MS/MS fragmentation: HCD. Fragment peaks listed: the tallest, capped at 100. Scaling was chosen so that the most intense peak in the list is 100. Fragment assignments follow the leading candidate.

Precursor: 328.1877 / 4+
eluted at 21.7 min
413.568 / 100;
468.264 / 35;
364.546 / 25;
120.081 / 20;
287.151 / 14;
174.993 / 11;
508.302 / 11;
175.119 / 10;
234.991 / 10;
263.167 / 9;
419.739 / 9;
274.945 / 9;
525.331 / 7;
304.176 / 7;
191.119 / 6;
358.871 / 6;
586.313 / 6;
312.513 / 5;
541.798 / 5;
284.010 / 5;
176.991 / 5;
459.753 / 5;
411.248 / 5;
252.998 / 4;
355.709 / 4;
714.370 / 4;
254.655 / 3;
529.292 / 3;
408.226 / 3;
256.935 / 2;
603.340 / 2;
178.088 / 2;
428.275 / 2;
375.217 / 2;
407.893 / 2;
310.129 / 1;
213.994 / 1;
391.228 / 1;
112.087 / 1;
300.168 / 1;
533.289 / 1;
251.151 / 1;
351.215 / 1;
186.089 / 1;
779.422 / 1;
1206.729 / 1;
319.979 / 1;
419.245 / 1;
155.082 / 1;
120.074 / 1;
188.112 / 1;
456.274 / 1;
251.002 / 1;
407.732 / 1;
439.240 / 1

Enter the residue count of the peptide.
12 residues in total.

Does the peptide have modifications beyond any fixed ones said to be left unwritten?
No.

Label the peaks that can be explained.
y1 = 175.119, y3 = 428.275, y4 = 525.331, y4++ = 263.167, y6++ = 355.709, y7++ = 391.228, y8++ = 419.739, y9++ = 468.264, y9+++ = 312.513, y10+++ = 364.546, y11+++ = 413.568, b3 = 375.217, b3++ = 188.112, b5 = 529.292, y3-NH3 = 411.248, y4-NH3 = 508.302, y4-NH3++ = 254.655, y9-NH3++ = 459.753, a2 = 191.119, internal PG = 155.082, internal GQ = 186.089, internal FR = 304.176, internal PPR = 351.215, Imm-R-NH3 = 112.087, Imm-F = 120.081

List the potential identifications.
AFRPGAGQPPRR - 99%

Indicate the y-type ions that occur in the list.
y1, y3, y4, y6, y7, y8, y9, y10 and y11.

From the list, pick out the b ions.
b3 and b5.

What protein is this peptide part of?
Small muscular protein (SMPX, Q9UHP9), residues 24 to 35.